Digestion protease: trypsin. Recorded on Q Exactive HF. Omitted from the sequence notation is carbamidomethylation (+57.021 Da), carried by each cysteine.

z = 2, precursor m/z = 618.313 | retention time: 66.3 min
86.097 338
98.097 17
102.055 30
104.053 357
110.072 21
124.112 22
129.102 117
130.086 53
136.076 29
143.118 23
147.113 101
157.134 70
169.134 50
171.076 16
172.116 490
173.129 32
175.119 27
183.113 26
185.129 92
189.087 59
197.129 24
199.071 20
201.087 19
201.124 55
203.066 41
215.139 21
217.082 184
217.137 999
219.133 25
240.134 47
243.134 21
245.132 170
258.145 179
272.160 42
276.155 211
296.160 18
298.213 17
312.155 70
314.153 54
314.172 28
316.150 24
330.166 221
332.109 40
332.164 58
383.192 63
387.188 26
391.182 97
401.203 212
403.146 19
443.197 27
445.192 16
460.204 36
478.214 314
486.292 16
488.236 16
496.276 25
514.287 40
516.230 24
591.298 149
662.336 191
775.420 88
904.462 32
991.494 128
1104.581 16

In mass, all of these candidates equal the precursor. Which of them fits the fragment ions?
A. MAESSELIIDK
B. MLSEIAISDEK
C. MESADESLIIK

Answer: B

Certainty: 99%
Annotated peaks: a(2) (217.137), imm. M (104.053), imm. L/I (86.097), y(4) (478.214), LSE internal (330.166), SEIA internal (401.203), y(2) (276.155), y(6) (662.336), SE internal (217.082), y(2)-H2O (258.145), b(2) (245.132), y(5) (591.298), y(9) (991.494), y(1)-H2O (129.102), y(1) (147.113), y(3) (391.182), IA internal (185.129), y(7) (775.420), IA-CO internal (157.134), LSE-H2O internal (312.155), SE-CO internal (189.087), b(3) (332.164), LS internal (201.124), b(3)-H2O (314.153), y(1)-NH3 (130.086), AIS internal (272.160), SD internal (203.066), SDE internal (332.109), y(4)-H2O (460.204), LS-CO internal (173.129), y(8) (904.462), imm. E (102.055), EIA internal (314.172), b(4)-H2O (443.197), LS-H2O internal (183.113), AISD internal (387.188), ISD internal (316.150), EI internal (243.134), EI-CO internal (215.139), SE-H2O internal (199.071), EIA-H2O internal (296.160), IAI internal (298.213), y(10) (1104.581), ISDE internal (445.192)